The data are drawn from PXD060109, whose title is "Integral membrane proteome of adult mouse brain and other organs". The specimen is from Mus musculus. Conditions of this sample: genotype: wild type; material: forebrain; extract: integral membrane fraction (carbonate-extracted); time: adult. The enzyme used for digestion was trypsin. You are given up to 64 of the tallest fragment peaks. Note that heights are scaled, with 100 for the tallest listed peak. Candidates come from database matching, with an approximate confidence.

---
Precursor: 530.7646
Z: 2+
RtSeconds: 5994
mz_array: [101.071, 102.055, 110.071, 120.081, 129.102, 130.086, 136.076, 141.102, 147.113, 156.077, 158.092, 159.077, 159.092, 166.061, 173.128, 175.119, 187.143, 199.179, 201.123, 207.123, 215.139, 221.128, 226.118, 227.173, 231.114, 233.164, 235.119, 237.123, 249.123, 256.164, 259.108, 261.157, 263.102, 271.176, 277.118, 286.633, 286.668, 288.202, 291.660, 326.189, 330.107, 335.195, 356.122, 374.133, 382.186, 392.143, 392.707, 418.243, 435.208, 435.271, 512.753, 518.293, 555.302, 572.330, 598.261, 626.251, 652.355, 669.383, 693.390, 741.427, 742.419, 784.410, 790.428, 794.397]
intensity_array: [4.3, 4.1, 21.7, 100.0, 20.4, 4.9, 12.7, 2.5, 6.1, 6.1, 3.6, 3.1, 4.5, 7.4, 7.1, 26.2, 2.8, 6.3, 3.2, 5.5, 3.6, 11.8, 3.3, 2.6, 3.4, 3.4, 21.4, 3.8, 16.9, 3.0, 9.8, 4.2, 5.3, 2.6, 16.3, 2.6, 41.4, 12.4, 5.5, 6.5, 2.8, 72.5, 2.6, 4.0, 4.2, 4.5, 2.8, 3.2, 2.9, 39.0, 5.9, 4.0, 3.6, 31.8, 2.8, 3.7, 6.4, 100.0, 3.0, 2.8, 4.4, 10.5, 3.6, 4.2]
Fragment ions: {"y1 +R": 175.119, "y2 +L": 288.202, "y3 +F": 435.271, "y4 +H": 572.330, "y4^2+": 286.668, "y5 +P": 669.383, "y5^2+": 335.195, "y6 +D": 784.410, "y6^2+": 392.707, "b2 +(+27.99)-TF": 277.118, "b3 +D": 392.143, "b5 +PH": 626.251, "y1-NH3": 158.092, "y2-NH3": 271.176, "y3-NH3": 418.243, "y4-NH3": 555.302, "y5-NH3": 652.355, "b2-H2O": 259.108, "b3-H2O": 374.133, "a1": 102.055, "a2": 249.123, "a5": 598.261, "int PH-CO": 207.123, "int FL-CO": 233.164, "int PH": 235.119, "int FL": 261.157, "int FD": 263.102, "int PHF": 382.186, "imm H": 110.071, "imm F": 120.081}
Call: (+27.99)-TFDPHFLR (very likely)
PTMs: formylation on the N-terminus; Precursor error: +0.8 ppm; Share of listed intensity explained: 77%; Bond coverage: 6 of 7; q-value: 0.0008; Source protein: Myelin-oligodendrocyte glycoprotein (Mog, Q61885); Measured neutral mass: 1059.515 Da; Order taken from the database: T1-F2